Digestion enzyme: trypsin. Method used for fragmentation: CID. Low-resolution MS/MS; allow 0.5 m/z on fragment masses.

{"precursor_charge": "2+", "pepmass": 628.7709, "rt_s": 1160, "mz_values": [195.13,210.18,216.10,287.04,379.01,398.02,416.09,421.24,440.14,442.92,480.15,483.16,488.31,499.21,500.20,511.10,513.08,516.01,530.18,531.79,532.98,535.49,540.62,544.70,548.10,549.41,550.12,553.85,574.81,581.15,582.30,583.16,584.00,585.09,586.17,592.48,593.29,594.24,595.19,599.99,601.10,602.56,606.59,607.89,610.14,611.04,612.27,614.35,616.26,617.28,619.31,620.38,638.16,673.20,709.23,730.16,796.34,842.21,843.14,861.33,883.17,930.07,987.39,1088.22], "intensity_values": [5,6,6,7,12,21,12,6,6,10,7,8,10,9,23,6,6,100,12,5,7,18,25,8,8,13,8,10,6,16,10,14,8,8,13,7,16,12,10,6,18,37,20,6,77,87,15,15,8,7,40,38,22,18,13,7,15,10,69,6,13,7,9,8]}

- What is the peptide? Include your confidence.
  ASSQSSAGAMTCR
Estimated probability: 0.99

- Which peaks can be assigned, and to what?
  379.01 -> y3; 442.92 -> b5-H2O; 530.18 -> b6-H2O; 548.10 -> b6; 581.15 -> y5; 593.29 -> y12(2+); 601.10 -> b7-H2O; 619.31 -> b7; 638.16 -> y6; 709.23 -> y7; 730.16 -> b9-NH3; 796.34 -> y8; 861.33 -> b10-NH3; 883.17 -> y9

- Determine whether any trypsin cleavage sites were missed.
  None were missed.